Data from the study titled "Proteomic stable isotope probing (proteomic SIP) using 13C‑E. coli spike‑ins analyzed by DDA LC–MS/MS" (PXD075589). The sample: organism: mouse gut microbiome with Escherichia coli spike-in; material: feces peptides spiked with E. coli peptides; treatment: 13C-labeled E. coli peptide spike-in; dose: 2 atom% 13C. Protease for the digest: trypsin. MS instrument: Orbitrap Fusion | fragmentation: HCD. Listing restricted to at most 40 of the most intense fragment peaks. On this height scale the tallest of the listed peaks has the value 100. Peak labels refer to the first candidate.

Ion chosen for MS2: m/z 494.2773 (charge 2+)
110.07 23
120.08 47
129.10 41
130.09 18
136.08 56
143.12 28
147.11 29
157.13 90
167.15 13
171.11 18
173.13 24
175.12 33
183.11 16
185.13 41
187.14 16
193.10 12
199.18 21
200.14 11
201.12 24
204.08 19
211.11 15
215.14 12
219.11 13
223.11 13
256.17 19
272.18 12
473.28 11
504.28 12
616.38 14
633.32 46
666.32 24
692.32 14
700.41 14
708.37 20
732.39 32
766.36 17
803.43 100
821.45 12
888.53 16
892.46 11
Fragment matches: 175.12 [y1 +R], 504.28 [y4 +ELS], 633.32 [y5 +E], 732.39 [y6 +V], 803.43 [y7 +A], 185.13 [b2 +AI], 256.17 [b3 +A], 157.13 [a2]
Possible sequences: {"AIAVEELSR": "99%"}
Mods: none | Chemical formula: C42H74N12O15 | Monoisotopic mass: 986.5397 Da | Error: +0.4 ppm | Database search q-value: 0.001 | Observed mass: 986.540 Da | Cleavage: one end was not made by the enzyme